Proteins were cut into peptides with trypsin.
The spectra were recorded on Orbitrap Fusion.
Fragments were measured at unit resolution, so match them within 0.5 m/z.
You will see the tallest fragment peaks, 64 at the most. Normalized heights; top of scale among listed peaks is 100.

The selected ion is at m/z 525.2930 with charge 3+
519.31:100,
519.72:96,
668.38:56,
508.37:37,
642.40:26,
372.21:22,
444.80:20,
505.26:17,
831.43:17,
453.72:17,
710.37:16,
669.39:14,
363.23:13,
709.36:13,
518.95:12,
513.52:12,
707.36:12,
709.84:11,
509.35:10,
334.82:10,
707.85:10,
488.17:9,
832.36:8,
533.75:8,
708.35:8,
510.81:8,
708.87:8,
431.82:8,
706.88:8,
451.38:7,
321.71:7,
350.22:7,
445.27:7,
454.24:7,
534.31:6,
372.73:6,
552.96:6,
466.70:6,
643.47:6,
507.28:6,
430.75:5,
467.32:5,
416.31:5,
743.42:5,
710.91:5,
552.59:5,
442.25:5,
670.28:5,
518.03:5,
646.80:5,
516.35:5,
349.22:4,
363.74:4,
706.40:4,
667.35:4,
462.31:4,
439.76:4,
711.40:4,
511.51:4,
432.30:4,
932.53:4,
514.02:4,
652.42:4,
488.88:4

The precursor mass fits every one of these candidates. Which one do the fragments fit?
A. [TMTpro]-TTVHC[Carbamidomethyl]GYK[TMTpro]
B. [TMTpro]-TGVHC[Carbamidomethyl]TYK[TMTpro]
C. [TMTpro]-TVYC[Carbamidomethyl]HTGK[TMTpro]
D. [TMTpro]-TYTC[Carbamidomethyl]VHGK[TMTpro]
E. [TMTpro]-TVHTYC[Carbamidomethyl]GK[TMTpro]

E; [TMTpro]-TVHTYC[Carbamidomethyl]GK[TMTpro]. Matched b and y ions: 7 for A, 2 for B, 6 for C, 5 for D and 15 for E.

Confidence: confident, 99%
Peak assignments: 334.82: y3(2+); 363.23: b4-H2O(2+); 372.21: b4(2+); 416.31: y4(2+); 444.80: b5-H2O(2+); 451.38: y1; 453.72: b5(2+); 466.70: y5(2+); 505.26: b2; 508.37: y2; 509.35: y2 M+1; 519.31: parent-H2O(3+); 533.75: b6(2+); 642.40: b3; 643.47: b3 M+1; 668.38: y3; 669.39: y3 M+1; 743.42: b4; 831.43: y4; 832.36: y4 M+1; 932.53: y5